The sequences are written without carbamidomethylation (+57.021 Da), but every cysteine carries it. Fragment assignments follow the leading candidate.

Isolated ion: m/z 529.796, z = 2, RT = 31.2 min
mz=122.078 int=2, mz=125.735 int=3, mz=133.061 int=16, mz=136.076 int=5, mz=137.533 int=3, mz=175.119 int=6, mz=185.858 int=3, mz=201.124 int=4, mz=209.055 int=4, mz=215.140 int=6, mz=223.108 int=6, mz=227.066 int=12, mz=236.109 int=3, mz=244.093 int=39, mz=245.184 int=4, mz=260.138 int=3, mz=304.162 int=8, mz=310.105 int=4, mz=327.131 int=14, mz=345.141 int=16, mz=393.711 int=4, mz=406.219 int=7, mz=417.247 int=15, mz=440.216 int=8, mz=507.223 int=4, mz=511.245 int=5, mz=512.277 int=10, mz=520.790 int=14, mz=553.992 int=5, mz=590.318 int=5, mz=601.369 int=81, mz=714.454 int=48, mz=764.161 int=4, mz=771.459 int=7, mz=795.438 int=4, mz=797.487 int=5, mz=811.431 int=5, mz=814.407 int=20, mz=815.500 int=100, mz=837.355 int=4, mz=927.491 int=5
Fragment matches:
| m/z | ion |
|---|---|
| 175.119 | y1 |
| 304.162 | y2 |
| 417.247 | y3 |
| 601.369 | y5 |
| 714.454 | y6 |
| 815.500 | y7 |
| 244.093 | b2 |
| 345.141 | b3 |
| 797.487 | y7-H2O |
| 227.066 | b2-NH3 |
| 327.131 | b3-H2O |
| 440.216 | b4-H2O |
| 520.790 | prec-H2O++ |
| 215.140 | int. TL |
Plausible peptides:
1. DQTLALIER	near certain
Modifications: none | Theoretical neutral mass: 1057.5768 Da | Explained intensity: 71% | Bond coverage: 6 of 8 | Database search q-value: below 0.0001 | Protein match: F0F1 ATP synthase subunit B (FEAC_08010, A0A0D8FYF9) | Order not shown by the fragments: D1-Q2, A5-L6

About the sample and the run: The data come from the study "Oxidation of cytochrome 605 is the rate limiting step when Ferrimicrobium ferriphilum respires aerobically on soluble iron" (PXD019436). This one is from Ferrimicrobium acidiphilum DSM 19497. The proteins were cleaved with trypsin. Fragmentation by HCD; spectra measured on Orbitrap Fusion.